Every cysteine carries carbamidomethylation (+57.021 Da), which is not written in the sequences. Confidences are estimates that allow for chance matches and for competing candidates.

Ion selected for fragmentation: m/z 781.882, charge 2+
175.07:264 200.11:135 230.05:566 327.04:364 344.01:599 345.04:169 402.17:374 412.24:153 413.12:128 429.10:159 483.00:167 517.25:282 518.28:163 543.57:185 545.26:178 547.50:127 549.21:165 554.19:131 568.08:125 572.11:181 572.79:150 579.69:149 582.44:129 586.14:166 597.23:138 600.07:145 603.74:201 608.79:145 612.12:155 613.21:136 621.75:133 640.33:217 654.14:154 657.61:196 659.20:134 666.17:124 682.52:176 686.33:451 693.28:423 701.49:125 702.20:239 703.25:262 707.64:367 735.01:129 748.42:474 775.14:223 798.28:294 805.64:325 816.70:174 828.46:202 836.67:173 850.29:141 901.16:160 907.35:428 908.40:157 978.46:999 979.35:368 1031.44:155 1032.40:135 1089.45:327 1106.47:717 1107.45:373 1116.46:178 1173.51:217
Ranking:
1. DNNIQAGFADDKVR (firm, 99%)
Modifications: none; Bond coverage: 10 of 13; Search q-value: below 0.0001; Taxon: Trichodesmium erythraeum; Order taken from the database: D1-N2, A9-D10, K12-V13
Matched peaks: 978.46 (y9), 1106.47 (y10), 344.01 (b3), 230.05 (b2), 907.35 (y8), 402.17 (y3), 1107.45 (y10 M+1), 979.35 (y9 M+1), 327.04 (b3-NH3), 1089.45 (y10-NH3), 517.25 (y4), 175.07 (y1), 703.25 (y6), 429.10 (a4), 908.40 (y8 M+1), 850.29 (y7), 568.08 (b5-NH3)

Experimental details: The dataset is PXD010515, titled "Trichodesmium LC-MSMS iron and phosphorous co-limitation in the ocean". The analysed material came from Trichodesmium erythraeum IMS101. The sample: strain: IMS101. The protein sample was treated with trypsin for digestion. The instrument was Orbitrap Fusion. The fragment scans are low resolution (about ±0.5 m/z).